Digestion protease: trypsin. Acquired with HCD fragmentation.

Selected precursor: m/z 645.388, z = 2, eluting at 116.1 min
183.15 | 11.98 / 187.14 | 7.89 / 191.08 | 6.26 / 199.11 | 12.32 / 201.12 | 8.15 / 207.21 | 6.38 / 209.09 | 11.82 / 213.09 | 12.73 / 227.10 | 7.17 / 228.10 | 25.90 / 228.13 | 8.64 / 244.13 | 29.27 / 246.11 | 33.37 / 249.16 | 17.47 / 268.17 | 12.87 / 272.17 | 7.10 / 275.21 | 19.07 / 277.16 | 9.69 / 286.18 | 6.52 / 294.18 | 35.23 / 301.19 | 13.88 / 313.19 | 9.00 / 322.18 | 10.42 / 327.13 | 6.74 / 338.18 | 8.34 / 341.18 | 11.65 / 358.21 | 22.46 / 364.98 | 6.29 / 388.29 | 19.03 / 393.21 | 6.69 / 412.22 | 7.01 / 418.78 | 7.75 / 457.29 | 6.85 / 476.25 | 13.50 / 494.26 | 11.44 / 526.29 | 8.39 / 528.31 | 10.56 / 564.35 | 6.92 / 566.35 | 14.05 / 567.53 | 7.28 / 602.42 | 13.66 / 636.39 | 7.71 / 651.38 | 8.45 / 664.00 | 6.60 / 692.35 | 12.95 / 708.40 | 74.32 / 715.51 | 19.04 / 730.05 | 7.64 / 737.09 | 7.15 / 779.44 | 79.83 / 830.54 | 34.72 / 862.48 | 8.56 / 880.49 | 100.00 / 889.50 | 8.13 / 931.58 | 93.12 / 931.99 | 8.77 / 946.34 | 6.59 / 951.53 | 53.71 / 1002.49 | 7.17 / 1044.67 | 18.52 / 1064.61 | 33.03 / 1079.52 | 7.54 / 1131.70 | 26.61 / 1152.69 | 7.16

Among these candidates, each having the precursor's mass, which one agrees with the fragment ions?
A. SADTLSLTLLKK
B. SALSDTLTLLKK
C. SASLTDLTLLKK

C, peptide SASLTDLTLLKK.

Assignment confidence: very high
Fragment matches: 275.21 [y2] | 388.29 [y3] | 602.42 [y5] | 715.51 [y6] | 830.54 [y7] | 931.58 [y8] | 1044.67 [y9] | 1131.70 [y10] | 566.35 [y10++] | 246.11 [b3] | 457.29 [y8-H2O++] | 228.10 [b3-H2O] | 341.18 [b4-H2O] | 636.39 [p-H2O++]